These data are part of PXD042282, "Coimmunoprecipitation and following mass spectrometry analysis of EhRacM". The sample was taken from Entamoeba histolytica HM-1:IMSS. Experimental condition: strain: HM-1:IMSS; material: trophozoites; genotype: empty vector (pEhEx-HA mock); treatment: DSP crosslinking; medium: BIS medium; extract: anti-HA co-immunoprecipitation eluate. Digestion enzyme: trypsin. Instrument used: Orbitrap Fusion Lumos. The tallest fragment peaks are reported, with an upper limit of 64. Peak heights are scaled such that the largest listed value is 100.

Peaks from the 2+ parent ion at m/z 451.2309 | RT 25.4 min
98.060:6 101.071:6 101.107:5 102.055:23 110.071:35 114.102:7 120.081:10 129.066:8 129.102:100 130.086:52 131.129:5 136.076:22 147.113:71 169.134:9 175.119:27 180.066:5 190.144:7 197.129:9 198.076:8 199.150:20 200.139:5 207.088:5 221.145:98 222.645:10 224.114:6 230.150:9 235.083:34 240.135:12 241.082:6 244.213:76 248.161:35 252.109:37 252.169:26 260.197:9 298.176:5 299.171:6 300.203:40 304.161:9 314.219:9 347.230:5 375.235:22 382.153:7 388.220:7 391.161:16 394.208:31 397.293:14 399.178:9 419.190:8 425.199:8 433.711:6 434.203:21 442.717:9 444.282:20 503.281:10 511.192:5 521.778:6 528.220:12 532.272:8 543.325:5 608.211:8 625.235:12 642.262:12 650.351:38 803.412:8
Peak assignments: 147.113 [y1 +K], 260.197 [y2 +I], 503.281 [y4 +EN], 650.351 [y5 +F], 394.208 [y6(2+) +H], 252.109 [b2 +NH], 399.178 [b3 +F], 528.220 [b4 +E], 642.262 [b5 +N], 129.102 [y1-H2O], 130.086 [y1-NH3], 235.083 [b2-NH3], 382.153 [b3-NH3], 511.192 [b4-NH3], 625.235 [b5-NH3], 224.114 [a2], 442.717 [precursor-NH3(2+)], 391.161 [internal-FEN], 101.107 [immonium K], 102.055 [immonium E], 110.071 [immonium H], 120.081 [immonium F]
Putative peptide: NHFENIK
ID confidence: 0.99
Other possibilities: none
Formula: C40H60N12O12
Monoisotopic mass: 900.4454 Da
Precursor error: +2.1 ppm
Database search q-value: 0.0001
Source protein: Phosphoinositide phosphatase, putative (EHI_141860, C4LW32)
Residues: 281-287
Neutral mass: 900.447 Da
Residues the ladder does not order: none